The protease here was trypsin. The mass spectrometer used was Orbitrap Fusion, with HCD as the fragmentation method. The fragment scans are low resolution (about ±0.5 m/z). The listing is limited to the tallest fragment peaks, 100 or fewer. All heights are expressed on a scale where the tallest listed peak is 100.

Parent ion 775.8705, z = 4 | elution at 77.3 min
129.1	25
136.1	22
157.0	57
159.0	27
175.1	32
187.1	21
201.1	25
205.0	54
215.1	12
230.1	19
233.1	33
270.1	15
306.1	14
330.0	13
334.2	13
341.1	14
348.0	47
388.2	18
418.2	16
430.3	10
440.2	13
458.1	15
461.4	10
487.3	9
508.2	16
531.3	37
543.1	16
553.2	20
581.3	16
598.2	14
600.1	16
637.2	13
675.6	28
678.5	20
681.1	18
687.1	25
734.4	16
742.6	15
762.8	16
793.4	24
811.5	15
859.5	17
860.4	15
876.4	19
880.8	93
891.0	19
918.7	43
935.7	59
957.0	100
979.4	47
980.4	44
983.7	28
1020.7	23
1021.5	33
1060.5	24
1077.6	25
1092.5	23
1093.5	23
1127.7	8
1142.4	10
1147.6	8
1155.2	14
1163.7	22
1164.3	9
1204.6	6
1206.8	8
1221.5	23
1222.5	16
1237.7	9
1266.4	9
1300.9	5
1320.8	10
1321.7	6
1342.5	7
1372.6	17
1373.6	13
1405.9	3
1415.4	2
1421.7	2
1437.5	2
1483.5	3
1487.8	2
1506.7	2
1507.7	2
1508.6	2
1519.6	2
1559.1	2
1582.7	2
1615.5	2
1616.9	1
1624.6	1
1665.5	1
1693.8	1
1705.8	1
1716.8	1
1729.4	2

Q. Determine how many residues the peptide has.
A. It contains 26 residues.

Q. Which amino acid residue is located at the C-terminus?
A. Arginine (R).

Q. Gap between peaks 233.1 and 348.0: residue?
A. The match is aspartate (D): gap 114.9, residue mass 115.0.

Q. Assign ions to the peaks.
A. [(175.1, "y1"), (418.2, "y3"), (531.3, "y4"), (678.5, "y5"), (388.2, "y6++"), (1147.6, "y9"), (1372.6, "y11"), (687.1, "y11++"), (891.0, "y14++"), (1021.5, "y16++"), (681.1, "y16+++"), (1077.6, "y17++"), (1142.4, "y18++"), (1320.8, "y22++"), (880.8, "y22+++"), (918.7, "y23+++"), (957.0, "y24+++"), (233.1, "b2"), (348.0, "b3"), (1060.5, "b10"), (734.4, "b13++"), (1163.7, "b20++"), (1342.5, "b23++"), (157.0, "y1-H2O"), (215.1, "b2-H2O"), (330.0, "b3-H2O"), (205.0, "a2"), (136.1, "immonium Y"), (159.0, "immonium W"), (1373.6, "y11 13C")]

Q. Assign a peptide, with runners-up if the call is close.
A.
* TMDIGGDKELPYM[+15.9949]NFPKEENPFLGWR, probability 99%

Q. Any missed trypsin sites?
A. Count: 2. Location: after K8 and K17.

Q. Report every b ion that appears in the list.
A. b2, b3, b10, b13, b20 and b23.

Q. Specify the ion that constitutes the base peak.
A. m/z 957.0: y24+++, the last 24 residues (DIGGDKELPYMNFPKEENPFLGWR), charge 3+.